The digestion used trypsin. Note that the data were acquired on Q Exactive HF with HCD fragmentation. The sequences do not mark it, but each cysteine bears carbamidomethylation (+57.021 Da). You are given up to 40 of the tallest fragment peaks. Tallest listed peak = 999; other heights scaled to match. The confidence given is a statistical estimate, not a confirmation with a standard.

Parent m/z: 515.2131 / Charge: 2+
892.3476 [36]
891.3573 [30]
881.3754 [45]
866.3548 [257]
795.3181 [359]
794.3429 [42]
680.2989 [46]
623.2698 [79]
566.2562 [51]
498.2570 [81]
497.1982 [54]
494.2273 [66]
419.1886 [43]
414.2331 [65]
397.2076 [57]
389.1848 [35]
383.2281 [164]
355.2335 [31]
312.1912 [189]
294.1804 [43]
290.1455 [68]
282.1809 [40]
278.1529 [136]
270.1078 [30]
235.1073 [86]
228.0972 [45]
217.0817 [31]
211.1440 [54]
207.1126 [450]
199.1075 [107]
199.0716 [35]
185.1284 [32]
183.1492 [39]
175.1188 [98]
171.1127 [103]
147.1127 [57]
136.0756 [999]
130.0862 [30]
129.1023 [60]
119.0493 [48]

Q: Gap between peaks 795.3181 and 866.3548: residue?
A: A gap of 71.0367 fits alanine (A), residue mass 71.0371.

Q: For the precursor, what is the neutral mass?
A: (m/z − 1.00728) × 2 = 1028.412 Da.

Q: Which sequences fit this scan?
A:
#1 YAGDESEMK (0.99)

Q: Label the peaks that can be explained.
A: {"y1 +K": 147.1127, "y2 +M": 278.1529, "y4 +SE": 494.2273, "y5 +E": 623.2698, "y7 +GD": 795.3181, "y8 +A": 866.3548, "b2 +YA": 235.1073, "y1-H2O": 129.1023, "y1-NH3": 130.0862, "y3-H2O": 389.1848, "a2": 207.1126, "int. ES-H2O": 199.0716, "int. ES": 217.0817, "immonium Y": 136.0756}

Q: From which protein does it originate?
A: Probable carotenoid cleavage dioxygenase 4, chloroplastic (CCD4, O49675, Arabidopsis thaliana), residues 385 to 393 (other genes whose proteins hold it: 5).